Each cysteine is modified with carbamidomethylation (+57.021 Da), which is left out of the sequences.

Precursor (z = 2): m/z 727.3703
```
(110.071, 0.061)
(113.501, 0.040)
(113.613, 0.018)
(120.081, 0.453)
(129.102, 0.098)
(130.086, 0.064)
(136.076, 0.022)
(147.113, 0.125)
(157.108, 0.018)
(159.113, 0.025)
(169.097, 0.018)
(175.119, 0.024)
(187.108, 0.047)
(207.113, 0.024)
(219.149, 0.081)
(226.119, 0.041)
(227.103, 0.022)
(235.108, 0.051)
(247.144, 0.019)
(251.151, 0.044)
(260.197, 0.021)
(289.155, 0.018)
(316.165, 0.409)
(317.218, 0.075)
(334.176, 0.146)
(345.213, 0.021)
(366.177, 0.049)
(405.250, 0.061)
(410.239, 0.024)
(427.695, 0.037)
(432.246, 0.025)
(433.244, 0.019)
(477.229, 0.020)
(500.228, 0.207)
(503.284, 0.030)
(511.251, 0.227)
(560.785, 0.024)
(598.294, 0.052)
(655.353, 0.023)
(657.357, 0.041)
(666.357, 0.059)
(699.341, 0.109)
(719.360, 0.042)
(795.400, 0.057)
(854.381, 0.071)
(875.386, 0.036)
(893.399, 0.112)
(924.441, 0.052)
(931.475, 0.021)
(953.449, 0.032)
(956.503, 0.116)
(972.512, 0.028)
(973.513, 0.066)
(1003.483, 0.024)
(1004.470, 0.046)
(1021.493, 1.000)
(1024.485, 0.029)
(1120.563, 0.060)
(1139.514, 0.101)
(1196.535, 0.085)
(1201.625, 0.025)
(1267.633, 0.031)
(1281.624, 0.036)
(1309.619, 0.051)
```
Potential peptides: {"VSFVPEEYRAEK": "firm"}
Explained intensity: 64%
Bond coverage: 7 of 11
Fragment matches: y8 at 1021.493, imm. F at 120.081, b3-H2O at 316.165, y8++ at 511.251, b3 at 334.176, y1 at 147.113, y1-H2O at 129.102, int(FV-CO) at 219.149, y1-NH3 at 130.086, a4 at 405.250, y9 at 1120.563, y5 at 666.357, y6 at 795.400, y7 at 924.441, int(SF) at 235.108, b2 at 187.108, y8-NH3 at 1004.470, y10 at 1267.633, a2 at 159.113, y9++ at 560.785, y8-H2O at 1003.483, int(SF-CO) at 207.113, imm. Y at 136.076, int(PE) at 227.103, int(FV) at 247.144, b4 at 433.244, b2-H2O at 169.097
Further peaks fit a co-eluting peptide: RPMDPQEVADGLK/2 at m/z 728.37, with y2 at 260.197, y3 at 317.218, y4 at 432.246, b4 at 500.228, y5 at 503.284, b7 at 854.381, b8 at 953.449, y9 at 956.503, b9 at 1024.485, b10 at 1139.514, b11 at 1196.535, b12 at 1309.619

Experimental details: Proteolytic enzyme: trypsin. Fragmentation by HCD; spectra measured on Orbitrap Exploris 480.